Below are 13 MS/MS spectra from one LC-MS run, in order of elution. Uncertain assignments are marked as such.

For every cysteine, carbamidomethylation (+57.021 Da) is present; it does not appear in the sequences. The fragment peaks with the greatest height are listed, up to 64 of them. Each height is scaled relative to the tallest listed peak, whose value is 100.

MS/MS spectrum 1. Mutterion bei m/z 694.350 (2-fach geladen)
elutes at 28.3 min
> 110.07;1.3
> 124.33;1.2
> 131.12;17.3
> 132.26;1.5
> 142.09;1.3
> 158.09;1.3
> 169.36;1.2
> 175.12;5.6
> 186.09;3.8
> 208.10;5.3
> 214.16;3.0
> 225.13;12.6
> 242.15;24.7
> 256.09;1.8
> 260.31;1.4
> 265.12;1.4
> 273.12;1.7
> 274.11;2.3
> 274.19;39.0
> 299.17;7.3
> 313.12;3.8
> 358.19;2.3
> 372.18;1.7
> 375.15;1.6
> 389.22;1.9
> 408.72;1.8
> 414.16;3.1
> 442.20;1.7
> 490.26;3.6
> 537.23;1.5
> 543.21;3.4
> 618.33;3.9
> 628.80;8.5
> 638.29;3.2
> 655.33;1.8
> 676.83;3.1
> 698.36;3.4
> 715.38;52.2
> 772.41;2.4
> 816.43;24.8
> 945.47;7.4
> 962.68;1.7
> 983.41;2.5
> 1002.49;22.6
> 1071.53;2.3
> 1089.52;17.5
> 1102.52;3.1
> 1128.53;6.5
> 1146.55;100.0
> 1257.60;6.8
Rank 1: LQGSGETPQTDVR
Confidence: 99%
Labelled peaks: y1-NH3 = 158.09; y1 = 175.12; internal QG = 186.09; a2 = 214.16; b2-NH3 = 225.13; b2 = 242.15; internal SGE-H2O = 256.09; internal QGS = 273.12; internal SGE = 274.11; y2 = 274.19; b3 = 299.17; y6^2+ = 358.19; internal SGET = 375.15; y3 = 389.22; y7^2+ = 408.72; internal PQTD = 442.20; y4 = 490.26; y5 = 618.33; y12-H2O^2+ = 628.80; y6-NH3 = 698.36; y6 = 715.38; y7 = 816.43; y8 = 945.47; y9 = 1002.49; y10 = 1089.52; y11-H2O = 1128.53; y11 = 1146.55

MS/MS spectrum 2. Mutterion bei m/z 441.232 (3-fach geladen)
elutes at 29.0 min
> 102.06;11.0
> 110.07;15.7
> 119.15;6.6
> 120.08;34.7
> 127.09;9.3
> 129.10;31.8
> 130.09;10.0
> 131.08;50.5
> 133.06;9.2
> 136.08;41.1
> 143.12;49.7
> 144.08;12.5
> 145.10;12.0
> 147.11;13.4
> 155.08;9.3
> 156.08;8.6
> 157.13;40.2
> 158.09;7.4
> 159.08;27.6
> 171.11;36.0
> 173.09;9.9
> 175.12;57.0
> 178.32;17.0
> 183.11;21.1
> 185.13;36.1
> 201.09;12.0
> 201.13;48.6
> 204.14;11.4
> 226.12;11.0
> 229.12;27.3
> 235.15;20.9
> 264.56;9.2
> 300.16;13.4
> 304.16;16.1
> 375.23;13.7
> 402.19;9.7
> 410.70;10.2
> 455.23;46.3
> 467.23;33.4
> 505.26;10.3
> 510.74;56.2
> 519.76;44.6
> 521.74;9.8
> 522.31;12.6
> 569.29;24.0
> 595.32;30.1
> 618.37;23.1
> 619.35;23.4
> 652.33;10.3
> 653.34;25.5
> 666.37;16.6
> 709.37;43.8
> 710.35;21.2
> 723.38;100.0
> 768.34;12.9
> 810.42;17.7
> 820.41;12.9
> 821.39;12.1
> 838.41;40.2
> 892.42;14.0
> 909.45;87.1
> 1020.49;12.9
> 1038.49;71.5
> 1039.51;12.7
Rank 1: IAVEAQ(+0.98)NKYER
Confidence: 60%
Close rivals: IAVEAQN(+0.98)KYER - 40%
Labelled peaks for the first candidate: immonium E = 102.06; immonium Y = 136.08; internal AV-CO = 143.12; a2 = 157.13; y1-NH3 = 158.09; internal AV = 171.11; internal EA-CO = 173.09; y1 = 175.12; b2 = 185.13; internal EA = 201.09; internal VE-CO = 201.13; internal VE = 229.12; internal AVE = 300.16; y2 = 304.16; y6-H2O^2+ = 410.70; y7^2+ = 455.23; y3 = 467.23; y8-H2O^2+ = 510.74; y8^2+ = 519.76; y9^2+ = 569.29; y4 = 595.32; y5 = 709.37; y6-H2O = 820.41; y6-NH3 = 821.39; y6 = 838.41; y7-NH3 = 892.42; y7 = 909.45; y8-H2O = 1020.49; y8 = 1038.49

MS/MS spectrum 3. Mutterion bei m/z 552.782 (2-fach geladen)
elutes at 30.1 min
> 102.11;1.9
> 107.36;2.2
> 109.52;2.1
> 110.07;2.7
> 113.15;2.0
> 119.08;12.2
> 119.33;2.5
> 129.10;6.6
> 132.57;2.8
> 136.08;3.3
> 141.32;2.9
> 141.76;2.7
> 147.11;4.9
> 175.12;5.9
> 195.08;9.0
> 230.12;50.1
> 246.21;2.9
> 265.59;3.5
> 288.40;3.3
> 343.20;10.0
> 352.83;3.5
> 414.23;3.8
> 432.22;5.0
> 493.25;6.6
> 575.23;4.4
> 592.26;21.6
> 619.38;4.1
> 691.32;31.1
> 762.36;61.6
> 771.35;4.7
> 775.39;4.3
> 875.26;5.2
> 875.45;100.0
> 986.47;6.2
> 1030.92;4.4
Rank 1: TQLAVCQQ(+0.98)R
Confidence: 60%
Close rivals: TQLAVCQ(+0.98)QR - 40%
Labelled peaks for the first candidate: y1 = 175.12; b2 = 230.12; b3 = 343.20; b4 = 414.23; y3 = 432.22; y4-NH3 = 575.23; y4 = 592.26; y5 = 691.32; y6 = 762.36; y7 = 875.45; y8-NH3 = 986.47

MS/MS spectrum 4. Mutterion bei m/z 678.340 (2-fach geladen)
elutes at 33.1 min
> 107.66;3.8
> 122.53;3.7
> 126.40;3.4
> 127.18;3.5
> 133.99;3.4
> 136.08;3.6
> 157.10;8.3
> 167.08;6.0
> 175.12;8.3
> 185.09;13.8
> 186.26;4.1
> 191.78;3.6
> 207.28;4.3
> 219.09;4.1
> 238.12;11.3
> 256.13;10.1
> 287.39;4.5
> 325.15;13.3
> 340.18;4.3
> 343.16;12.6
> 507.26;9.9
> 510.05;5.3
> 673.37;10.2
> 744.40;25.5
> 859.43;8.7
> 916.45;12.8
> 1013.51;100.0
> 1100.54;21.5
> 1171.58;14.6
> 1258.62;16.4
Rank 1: PSASPGDAGEQAIR
Confidence: 99%
Labelled peaks: a2 = 157.10; b2-H2O = 167.08; y1 = 175.12; b2 = 185.09; b3-H2O = 238.12; b3 = 256.13; b4-H2O = 325.15; b4 = 343.16; y10^2+ = 507.26; y6 = 673.37; y7 = 744.40; y8 = 859.43; y9 = 916.45; y10 = 1013.51; y11 = 1100.54; y12 = 1171.58; y13 = 1258.62

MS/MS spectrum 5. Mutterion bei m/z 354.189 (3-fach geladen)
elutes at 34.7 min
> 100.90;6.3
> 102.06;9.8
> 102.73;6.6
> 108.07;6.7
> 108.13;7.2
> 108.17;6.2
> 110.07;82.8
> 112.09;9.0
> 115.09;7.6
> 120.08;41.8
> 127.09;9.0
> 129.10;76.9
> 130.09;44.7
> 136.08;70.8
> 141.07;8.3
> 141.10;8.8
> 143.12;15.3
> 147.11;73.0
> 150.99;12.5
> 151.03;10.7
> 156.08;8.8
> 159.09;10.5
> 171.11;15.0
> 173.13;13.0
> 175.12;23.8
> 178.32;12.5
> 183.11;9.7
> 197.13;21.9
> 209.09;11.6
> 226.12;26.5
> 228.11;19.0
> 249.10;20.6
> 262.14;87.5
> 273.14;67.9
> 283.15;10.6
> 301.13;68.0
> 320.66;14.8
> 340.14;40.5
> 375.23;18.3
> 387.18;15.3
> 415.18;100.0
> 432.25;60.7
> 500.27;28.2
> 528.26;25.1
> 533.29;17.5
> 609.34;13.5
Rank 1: HYGGLTGLN(+0.98)K
Confidence: 99%
Labelled peaks: immonium H = 110.07; y1-H2O = 129.10; y1-NH3 = 130.09; immonium Y = 136.08; internal GL-CO = 143.12; y1 = 147.11; internal GL = 171.11; y2 = 262.14; a2 = 273.14; b2 = 301.13; b3-H2O = 340.14; y3 = 375.23; b4 = 415.18; y4 = 432.25; a5 = 500.27; b5 = 528.26; y5 = 533.29

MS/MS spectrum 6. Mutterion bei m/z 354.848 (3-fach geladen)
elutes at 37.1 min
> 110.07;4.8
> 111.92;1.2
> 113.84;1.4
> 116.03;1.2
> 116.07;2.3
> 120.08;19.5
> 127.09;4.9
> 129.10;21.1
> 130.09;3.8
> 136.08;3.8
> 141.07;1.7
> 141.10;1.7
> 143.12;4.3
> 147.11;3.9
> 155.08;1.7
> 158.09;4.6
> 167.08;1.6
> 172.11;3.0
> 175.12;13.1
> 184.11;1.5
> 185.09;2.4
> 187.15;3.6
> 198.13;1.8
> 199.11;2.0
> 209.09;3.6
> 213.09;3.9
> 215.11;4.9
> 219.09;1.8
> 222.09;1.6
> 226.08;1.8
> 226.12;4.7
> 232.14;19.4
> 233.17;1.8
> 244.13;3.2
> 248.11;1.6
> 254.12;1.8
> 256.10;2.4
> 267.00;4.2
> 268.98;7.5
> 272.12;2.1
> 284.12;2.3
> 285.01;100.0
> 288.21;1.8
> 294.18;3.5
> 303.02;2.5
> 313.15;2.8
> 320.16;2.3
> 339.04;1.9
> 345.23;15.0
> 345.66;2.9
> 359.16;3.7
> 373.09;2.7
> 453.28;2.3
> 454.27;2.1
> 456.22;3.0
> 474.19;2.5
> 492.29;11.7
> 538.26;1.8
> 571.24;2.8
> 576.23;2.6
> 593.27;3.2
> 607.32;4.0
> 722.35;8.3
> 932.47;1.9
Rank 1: PDKDDFLGR
Confidence: 99%
Labelled peaks: immonium F = 120.08; y1-NH3 = 158.09; y1 = 175.12; a2 = 185.09; b2 = 213.09; y2-NH3 = 215.11; y2 = 232.14; y3 = 345.23; internal DKD = 359.16; b4 = 456.22; internal DKDD = 474.19; y4 = 492.29; b5 = 571.24; y5 = 607.32; y6 = 722.35

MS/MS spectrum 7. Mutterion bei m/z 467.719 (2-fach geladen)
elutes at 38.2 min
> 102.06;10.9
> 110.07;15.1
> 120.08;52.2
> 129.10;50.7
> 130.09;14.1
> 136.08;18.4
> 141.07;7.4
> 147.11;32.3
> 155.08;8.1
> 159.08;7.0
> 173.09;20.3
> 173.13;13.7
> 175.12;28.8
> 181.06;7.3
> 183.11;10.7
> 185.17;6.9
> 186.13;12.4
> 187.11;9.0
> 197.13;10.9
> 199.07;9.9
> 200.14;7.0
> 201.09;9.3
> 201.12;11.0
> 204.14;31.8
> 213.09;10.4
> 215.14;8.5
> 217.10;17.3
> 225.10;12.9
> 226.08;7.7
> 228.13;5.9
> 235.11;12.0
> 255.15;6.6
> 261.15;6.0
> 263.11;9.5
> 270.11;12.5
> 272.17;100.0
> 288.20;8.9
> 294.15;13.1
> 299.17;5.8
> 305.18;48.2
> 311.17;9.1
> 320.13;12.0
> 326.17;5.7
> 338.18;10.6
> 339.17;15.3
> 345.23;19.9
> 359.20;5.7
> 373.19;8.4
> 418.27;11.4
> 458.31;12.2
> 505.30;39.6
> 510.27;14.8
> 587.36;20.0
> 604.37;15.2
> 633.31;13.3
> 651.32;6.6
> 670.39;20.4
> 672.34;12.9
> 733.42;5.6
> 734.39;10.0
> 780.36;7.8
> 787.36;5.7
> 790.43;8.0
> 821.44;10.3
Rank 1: FDGVQ(+0.98)DPR
Confidence: 95%
Labelled peaks: immonium F = 120.08; y1 = 175.12; a2 = 235.11; y2-NH3 = 255.15; b2 = 263.11; y2 = 272.17; b3 = 320.13; y6 = 672.34; y7 = 787.36

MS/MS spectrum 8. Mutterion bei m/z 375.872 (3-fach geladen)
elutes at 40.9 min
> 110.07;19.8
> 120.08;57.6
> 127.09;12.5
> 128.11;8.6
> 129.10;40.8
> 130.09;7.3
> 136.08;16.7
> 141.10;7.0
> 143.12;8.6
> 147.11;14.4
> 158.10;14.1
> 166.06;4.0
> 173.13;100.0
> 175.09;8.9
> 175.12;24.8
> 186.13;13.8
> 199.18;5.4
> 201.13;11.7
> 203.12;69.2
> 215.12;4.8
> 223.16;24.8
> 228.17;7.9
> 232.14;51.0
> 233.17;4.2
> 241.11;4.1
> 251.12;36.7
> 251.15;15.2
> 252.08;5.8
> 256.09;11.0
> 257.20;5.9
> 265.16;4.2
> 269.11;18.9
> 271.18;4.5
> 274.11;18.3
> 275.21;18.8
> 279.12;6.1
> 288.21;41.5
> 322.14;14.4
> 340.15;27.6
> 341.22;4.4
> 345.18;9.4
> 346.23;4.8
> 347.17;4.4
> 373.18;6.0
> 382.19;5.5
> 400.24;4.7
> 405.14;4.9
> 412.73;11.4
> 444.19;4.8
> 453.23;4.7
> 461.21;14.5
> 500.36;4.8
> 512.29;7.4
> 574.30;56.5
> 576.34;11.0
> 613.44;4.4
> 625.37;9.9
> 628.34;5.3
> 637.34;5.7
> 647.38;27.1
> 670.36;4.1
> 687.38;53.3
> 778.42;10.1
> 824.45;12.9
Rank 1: VAMHILNN(+0.98)GR
Confidence: 90%
Labelled peaks: immonium H = 110.07; a2 = 143.12; y1-NH3 = 158.10; y1 = 175.12; y2-NH3 = 215.12; y2 = 232.14; internal AMH = 340.15; y3 = 347.17; internal MHI = 382.19; y7^2+ = 412.73; y4-NH3 = 444.19; internal AMHI = 453.23; y4 = 461.21; y5 = 574.30; b6-H2O = 647.38; y6-NH3 = 670.36; y6 = 687.38; y7 = 824.45

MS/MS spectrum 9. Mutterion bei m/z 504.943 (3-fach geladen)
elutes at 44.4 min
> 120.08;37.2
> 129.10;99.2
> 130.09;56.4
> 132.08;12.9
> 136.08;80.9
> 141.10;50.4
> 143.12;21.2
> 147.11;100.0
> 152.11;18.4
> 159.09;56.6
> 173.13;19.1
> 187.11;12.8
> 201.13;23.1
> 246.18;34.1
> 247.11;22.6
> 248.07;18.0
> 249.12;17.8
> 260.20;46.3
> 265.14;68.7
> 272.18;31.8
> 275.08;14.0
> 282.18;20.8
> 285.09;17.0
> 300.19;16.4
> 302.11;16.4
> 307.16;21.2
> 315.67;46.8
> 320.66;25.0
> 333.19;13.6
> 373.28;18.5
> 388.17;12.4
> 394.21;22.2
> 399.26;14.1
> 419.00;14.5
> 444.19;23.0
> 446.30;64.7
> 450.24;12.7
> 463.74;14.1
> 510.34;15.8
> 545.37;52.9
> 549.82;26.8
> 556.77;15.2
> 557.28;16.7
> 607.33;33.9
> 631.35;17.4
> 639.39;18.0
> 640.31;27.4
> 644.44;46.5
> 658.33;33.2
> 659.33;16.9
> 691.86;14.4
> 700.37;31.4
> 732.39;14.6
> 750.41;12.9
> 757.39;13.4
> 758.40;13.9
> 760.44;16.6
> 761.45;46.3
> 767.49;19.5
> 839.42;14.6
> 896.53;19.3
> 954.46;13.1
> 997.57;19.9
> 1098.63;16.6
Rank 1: IWDTTQ(+0.98)KEHLLK
Confidence: 99%
Labelled peaks: y1-H2O = 129.10; y1-NH3 = 130.09; y1 = 147.11; immonium W = 159.09; y2 = 260.20; a2 = 272.18; y3 = 373.28; y4 = 510.34; y9^2+ = 549.82; y10^2+ = 607.33; y5 = 639.39; y11-NH3^2+ = 691.86; y11^2+ = 700.37; y6 = 767.49; y7 = 896.53; y8 = 997.57; y9 = 1098.63

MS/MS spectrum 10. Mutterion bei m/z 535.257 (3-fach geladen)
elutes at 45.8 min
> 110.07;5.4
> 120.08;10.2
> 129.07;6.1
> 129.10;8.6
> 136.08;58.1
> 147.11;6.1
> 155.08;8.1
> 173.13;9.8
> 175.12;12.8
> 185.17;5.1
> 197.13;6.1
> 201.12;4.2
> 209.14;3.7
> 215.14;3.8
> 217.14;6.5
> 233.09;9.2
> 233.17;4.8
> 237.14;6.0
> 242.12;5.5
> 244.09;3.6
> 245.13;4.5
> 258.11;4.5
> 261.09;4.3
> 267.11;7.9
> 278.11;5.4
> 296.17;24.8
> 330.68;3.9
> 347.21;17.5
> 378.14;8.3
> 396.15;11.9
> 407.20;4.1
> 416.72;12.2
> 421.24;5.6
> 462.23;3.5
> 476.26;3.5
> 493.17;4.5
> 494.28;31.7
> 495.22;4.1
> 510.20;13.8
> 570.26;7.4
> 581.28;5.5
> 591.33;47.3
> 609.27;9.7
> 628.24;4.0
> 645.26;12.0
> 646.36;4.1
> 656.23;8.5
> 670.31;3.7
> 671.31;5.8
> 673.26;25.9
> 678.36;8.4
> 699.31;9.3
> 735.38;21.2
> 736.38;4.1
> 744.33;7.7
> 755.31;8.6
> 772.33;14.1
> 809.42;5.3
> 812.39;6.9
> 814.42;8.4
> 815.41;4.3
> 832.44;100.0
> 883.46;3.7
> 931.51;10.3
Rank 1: YNEQ(+0.98)HVPGSPFTAR
Confidence: 90%
Labelled peaks: immonium H = 110.07; immonium F = 120.08; immonium Y = 136.08; internal PG = 155.08; y1 = 175.12; internal VP = 197.13; internal HV-CO = 209.14; internal PF-CO = 217.14; internal HV = 237.14; internal PGS = 242.12; internal NE = 244.09; internal PF = 245.13; b2-NH3 = 261.09; internal Q(+0.98)H = 267.11; b2 = 278.11; y5^2+ = 296.17; y6-H2O^2+ = 330.68; y3 = 347.21; internal EQ(+0.98)H-H2O = 378.14; internal EQ(+0.98)H = 396.15; y8^2+ = 416.72; y4-H2O = 476.26; y4 = 494.28; internal EQ(+0.98)HV = 495.22; internal NEQ(+0.98)H = 510.20; y5 = 591.33; a5 = 645.26; b5-NH3 = 656.23; b5 = 673.26; y6 = 678.36; y7 = 735.38; b6-NH3 = 755.31; b6 = 772.33; y8-H2O = 814.42; y8-NH3 = 815.41; y8 = 832.44; y9 = 931.51

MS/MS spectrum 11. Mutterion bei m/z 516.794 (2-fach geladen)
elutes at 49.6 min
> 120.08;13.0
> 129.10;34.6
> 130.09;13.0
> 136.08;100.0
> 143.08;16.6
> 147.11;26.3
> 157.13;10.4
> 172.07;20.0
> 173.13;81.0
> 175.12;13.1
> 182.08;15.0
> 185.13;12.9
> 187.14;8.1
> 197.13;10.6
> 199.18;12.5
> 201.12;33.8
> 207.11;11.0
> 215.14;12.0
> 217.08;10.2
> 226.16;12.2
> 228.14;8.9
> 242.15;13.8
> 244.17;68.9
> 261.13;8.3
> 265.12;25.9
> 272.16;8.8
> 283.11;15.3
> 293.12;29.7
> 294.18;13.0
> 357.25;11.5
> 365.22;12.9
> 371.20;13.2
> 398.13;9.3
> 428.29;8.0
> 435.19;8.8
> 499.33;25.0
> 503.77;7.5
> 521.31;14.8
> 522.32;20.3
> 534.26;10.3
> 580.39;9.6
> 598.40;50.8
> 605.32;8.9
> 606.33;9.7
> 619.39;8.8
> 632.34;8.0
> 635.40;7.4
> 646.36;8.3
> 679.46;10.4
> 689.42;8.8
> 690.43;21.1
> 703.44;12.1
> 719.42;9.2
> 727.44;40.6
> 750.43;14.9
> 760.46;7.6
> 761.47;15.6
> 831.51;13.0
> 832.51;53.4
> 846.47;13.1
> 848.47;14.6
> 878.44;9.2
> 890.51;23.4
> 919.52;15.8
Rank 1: AAYQ(+0.98)VAALPK
Confidence: 99%
Labelled peaks: y1-H2O = 129.10; y1-NH3 = 130.09; immonium Y = 136.08; b2 = 143.08; y1 = 147.11; y2-H2O = 226.16; internal VAA = 242.15; y2 = 244.17; y3 = 357.25; internal Q(+0.98)VAA = 371.20; y4 = 428.29; b4 = 435.19; y5 = 499.33; b5 = 534.26; y6 = 598.40; y7 = 727.44; y8 = 890.51

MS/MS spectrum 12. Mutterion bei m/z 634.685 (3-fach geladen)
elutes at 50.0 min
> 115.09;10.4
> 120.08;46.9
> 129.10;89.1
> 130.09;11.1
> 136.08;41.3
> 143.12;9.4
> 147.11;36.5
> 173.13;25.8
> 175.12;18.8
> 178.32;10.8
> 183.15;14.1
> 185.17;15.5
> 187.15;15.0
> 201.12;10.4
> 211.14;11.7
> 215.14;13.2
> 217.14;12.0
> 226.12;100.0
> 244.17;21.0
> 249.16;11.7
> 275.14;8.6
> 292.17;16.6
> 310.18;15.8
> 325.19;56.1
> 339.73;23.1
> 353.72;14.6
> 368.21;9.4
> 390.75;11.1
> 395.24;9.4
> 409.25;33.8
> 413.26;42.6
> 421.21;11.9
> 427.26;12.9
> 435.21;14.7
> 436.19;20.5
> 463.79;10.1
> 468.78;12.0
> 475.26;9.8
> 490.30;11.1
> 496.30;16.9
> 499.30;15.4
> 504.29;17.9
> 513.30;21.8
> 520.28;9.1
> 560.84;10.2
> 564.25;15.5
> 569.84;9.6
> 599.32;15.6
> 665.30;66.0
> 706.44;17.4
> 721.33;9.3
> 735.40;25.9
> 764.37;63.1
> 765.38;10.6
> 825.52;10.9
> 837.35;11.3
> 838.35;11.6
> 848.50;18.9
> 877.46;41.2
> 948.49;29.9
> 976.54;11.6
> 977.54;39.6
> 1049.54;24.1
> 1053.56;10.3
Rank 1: RPNKPLFTALVTQCQ(+0.98)K
Confidence: 65%
Close rivals: RPNKPLFTALVTQ(+0.98)CQK - 30%
Labelled peaks for the first candidate: immonium F = 120.08; y1-H2O = 129.10; y1-NH3 = 130.09; y1 = 147.11; b6^2+ = 353.72; b3 = 368.21; b7^2+ = 427.26; y3 = 436.19; b8-H2O^2+ = 468.78; b4 = 496.30; b9-H2O^2+ = 504.29; b9^2+ = 513.30; b10-H2O^2+ = 560.84; y4 = 564.25; b10^2+ = 569.84; y5 = 665.30; b6 = 706.44; y6 = 764.37; y7 = 877.46; y8 = 948.49; y9 = 1049.54

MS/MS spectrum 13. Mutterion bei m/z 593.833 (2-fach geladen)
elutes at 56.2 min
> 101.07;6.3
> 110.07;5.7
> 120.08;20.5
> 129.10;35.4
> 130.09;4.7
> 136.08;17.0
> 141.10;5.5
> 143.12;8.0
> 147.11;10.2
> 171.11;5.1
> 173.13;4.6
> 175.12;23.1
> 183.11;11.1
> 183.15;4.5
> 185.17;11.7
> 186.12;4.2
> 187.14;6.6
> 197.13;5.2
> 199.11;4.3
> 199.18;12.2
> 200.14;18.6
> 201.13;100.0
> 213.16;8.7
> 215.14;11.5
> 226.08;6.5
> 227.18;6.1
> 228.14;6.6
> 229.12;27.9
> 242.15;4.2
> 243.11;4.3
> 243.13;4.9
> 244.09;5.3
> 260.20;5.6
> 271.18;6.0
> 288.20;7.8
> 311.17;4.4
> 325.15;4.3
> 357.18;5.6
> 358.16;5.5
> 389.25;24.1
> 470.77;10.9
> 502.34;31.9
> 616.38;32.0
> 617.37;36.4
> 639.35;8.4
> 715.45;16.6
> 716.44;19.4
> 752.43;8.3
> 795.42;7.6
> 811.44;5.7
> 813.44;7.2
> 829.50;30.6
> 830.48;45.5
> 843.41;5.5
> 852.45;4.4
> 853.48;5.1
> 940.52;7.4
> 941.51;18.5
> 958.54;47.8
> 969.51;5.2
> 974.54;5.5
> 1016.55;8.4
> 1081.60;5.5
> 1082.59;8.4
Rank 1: DLQNVN(+0.98)ITLR
Confidence: 60%
Close rivals: DLQN(+0.98)VNITLR - 25%; DLQ(+0.98)NVNITLR - 15%
Labelled peaks for the first candidate: immonium Q = 101.07; y1 = 175.12; internal IT-CO = 187.14; internal IT-H2O = 197.13; a2 = 201.13; internal IT = 215.14; b2 = 229.12; internal LQ = 242.15; internal QN = 243.11; y2-NH3 = 271.18; y2 = 288.20; b3 = 357.18; y3 = 389.25; y8-H2O^2+ = 470.77; y4 = 502.34; y5 = 617.37; y6 = 716.44; y7 = 830.48; y8-H2O = 940.52; y8-NH3 = 941.51; y8 = 958.54

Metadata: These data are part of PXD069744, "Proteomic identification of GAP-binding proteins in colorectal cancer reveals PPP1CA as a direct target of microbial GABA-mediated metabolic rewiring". The sample is from Homo sapiens. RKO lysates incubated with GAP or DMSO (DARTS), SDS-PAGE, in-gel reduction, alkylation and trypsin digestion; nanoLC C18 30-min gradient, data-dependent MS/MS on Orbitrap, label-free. Protease: trypsin. Which instrument and fragmentation? Orbitrap Fusion Lumos and HCD.